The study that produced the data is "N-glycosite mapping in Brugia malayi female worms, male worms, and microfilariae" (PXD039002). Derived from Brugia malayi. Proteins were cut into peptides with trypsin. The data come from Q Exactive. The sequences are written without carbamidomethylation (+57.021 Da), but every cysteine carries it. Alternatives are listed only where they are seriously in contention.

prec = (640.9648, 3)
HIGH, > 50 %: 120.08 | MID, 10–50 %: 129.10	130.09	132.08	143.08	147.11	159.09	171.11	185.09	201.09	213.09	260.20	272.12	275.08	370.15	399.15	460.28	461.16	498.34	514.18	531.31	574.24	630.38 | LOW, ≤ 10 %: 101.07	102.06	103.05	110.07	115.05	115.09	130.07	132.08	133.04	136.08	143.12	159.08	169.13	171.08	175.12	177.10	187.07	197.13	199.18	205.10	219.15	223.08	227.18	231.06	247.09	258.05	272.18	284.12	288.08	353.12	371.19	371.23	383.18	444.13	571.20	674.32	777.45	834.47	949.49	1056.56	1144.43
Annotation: 147.11 y(1) +K, 260.20 y(2) +I, 460.28 y(4) +AE, 531.31 y(5) +A, 630.38 y(6) +V, 777.45 y(7) +F, 834.47 y(8) +G, 949.49 y(9) +D, 674.32 y(13)^2, 275.08 b(2) +NC, 461.16 b(3) +W, 574.24 b(4) +I, 1144.43 b(10), 129.10 y(1)-H2O, 130.09 y(1)-NH3, 371.23 y(3)-H2O, 258.05 b(2)-NH3, 444.13 b(3)-NH3, 247.09 a(2), 115.09 int. AA-CO, 143.08 int. AA, 143.12 int. VA-CO, 159.08 int. DA-CO, 171.11 int. VA, 177.10 int. GF-CO, 185.09 int. PD-CO, 187.07 int. DA, 201.09 int. AE, 205.10 int. GF, 213.09 int. PD, 231.06 int. DD, 272.12 int. AAE, 284.12 int. PDA, 288.08 int. DDG, 371.19 int. VAAE, 399.15 int. PDAD, 514.18 int. PDADD, 571.20 int. PDADDG, 102.06 imm E, 120.08 imm F, 133.04 imm C(cam), 159.09 imm W
Call: NCWIPDADDGFVAAEIK 0.99
Modifications: only the fixed ones; Calculated mass: 1919.8724 Da; Mass error: +0.1 ppm; Matched intensity: 81%; Backbone bonds with an ion: 11 of 16; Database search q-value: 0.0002; Protein: BMA-MYO-3 (Bma-myo-3, A0A1P6BIP7); Order not shown by the fragments: N1-C2, P5-D8, A14-E15